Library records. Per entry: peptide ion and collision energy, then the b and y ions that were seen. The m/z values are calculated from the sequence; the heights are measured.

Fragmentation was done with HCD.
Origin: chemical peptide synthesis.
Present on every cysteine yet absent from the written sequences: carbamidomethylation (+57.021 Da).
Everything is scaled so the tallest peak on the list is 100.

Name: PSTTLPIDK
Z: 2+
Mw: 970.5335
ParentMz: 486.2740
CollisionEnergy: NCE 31
ions:
  147.113: 14  # y_1
  185.092: 32  # b_2
  262.140: 30  # y_2
  286.140: 4  # b_3
  375.224: 5  # y_3
  387.187: 7  # b_4
  472.277: 100  # y_4
  500.271: 12  # b_5
  585.361: 17  # y_5
  597.324: 4  # b_6
  686.408: 22  # y_6
  787.456: 51  # y_7
  825.435: 2  # b_8
  874.488: 88  # y_8

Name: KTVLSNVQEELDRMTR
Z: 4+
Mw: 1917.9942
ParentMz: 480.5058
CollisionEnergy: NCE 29
ions:
  175.119: 13  # y_1
  230.150: 2  # b_2
  276.167: 1  # y_2
  282.158: 9  # y_4++
  322.192: 2  # b_6++
  329.218: 7  # b_3
  339.671: 3  # y_5++
  371.727: 2  # b_7++
  393.193: 2  # y_9+++
  396.213: 10  # y_6++
  426.215: 3  # y_10+++
  442.302: 14  # b_4
  460.735: 19  # y_7++
  525.256: 84  # y_8++
  529.334: 8  # b_5
  563.308: 7  # y_4
  563.958: 3  # y_14+++
  589.285: 100  # y_9++
  638.819: 15  # y_10++
  643.377: 34  # b_6
  695.841: 7  # y_11++
  742.446: 9  # b_7

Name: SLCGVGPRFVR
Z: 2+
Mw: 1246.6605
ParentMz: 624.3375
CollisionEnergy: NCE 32
ions:
  175.119: 100  # y_1
  201.123: 21  # b_2
  274.187: 4  # y_2
  337.708: 6  # y_5++
  361.154: 11  # b_3
  366.219: 9  # y_6++
  418.175: 14  # b_4
  421.256: 7  # y_3
  444.264: 13  # y_8++
  524.279: 23  # y_9++
  580.821: 9  # y_10++
  674.410: 5  # y_5
  731.431: 10  # y_6
  887.521: 7  # y_8
  974.488: 7  # b_9
  1047.552: 6  # y_9
  1073.556: 46  # b_10

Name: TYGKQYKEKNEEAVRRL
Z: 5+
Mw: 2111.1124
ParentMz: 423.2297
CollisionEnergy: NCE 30
ions:
  132.102: 33  # y_1
  265.118: 11  # b_2
  307.708: 37  # y_5++
  372.230: 48  # y_6++
  414.216: 9  # b_10+++
  436.751: 54  # y_7++
  450.235: 17  # b_4
  457.928: 22  # y_11+++
  493.773: 67  # y_8++
  499.751: 13  # b_8++
  512.283: 61  # y_12+++
  554.969: 9  # y_13+++
  557.820: 50  # y_9++
  622.341: 100  # y_10++
  686.389: 39  # y_11++
  767.920: 33  # y_12++

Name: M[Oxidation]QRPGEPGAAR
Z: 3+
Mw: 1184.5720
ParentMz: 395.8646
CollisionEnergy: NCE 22
ions:
  175.119: 2  # y_1
  216.605: 2  # b_3++
  236.137: 100  # y_5++
  246.156: 2  # y_2
  276.101: 2  # b_2
  293.642: 3  # b_5++
  317.193: 5  # y_3
  358.163: 37  # b_6++
  374.215: 23  # y_4
  377.696: 4  # y_8++
  406.690: 2  # b_7++
  432.202: 4  # b_3
  435.200: 1  # b_8++
  455.746: 15  # y_9++
  471.267: 60  # y_5
  519.776: 12  # y_10++
  586.277: 3  # b_5
  715.319: 35  # b_6
  754.384: 2  # y_8

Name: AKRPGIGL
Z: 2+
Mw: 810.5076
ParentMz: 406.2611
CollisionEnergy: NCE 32
ions:
  132.102: 81  # y_1
  189.123: 100  # y_2
  200.139: 7  # b_2
  255.661: 2  # b_5++
  302.207: 3  # y_3
  312.203: 13  # b_6++
  340.714: 14  # b_7++
  356.240: 55  # b_3
  370.742: 17  # y_7++
  453.293: 2  # b_4
  456.282: 27  # y_5
  510.315: 48  # b_5
  612.383: 90  # y_6
  623.399: 85  # b_6
  680.420: 66  # b_7
  740.478: 22  # y_7

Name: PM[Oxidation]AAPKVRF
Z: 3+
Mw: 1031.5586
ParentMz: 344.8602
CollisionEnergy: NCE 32
ions:
  166.086: 7  # y_1
  245.095: 35  # b_2
  316.133: 46  # b_3
  322.187: 22  # y_2
  323.705: 65  # y_5++
  359.224: 15  # y_6++
  387.170: 39  # b_4
  394.742: 16  # y_7++
  421.256: 93  # y_3
  549.351: 56  # y_4
  646.404: 100  # y_5
  717.441: 21  # y_6
  788.478: 8  # y_7